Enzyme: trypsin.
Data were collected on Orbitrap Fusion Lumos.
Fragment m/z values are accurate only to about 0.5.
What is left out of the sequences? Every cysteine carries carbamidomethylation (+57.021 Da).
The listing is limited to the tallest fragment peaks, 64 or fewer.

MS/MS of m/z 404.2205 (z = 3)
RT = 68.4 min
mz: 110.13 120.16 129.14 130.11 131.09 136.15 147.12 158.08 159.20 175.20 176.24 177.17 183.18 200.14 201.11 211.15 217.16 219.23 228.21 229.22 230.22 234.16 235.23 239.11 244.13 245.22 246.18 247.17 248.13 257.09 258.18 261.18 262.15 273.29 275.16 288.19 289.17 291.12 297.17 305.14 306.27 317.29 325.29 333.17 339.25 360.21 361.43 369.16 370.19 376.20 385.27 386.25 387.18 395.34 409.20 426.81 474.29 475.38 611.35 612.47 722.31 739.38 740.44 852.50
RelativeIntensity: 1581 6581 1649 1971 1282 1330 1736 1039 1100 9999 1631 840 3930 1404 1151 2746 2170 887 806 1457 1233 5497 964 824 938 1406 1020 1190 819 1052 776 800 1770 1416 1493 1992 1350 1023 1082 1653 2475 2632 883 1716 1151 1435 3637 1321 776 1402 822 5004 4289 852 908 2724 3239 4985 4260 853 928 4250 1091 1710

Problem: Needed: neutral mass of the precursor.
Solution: The expression (m/z − 1.00728) × 3 evaluates to 1209.640 Da.

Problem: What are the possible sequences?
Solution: NFPLQHWLR - secure

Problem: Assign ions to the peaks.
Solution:
110.13 → Imm-H
120.16 → Imm-F
158.08 → y1-NH3
159.20 → Imm-W
175.20 → y1
234.16 → a2
244.13 → b2-H2O
262.15 → b2
288.19 → y2
306.27 → y4++
369.16 → b6++
426.81 → y6++
474.29 → y3
475.38 → y7++
611.35 → y4
612.47 → y4 isotope
739.38 → y5
740.44 → y5 isotope
852.50 → y6

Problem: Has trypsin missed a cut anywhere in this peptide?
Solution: None present.

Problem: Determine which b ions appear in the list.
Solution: b2 and b6.

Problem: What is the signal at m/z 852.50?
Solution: m/z 852.50 represents y6, namely the last 6 residues (LQHWLR), charge 1+.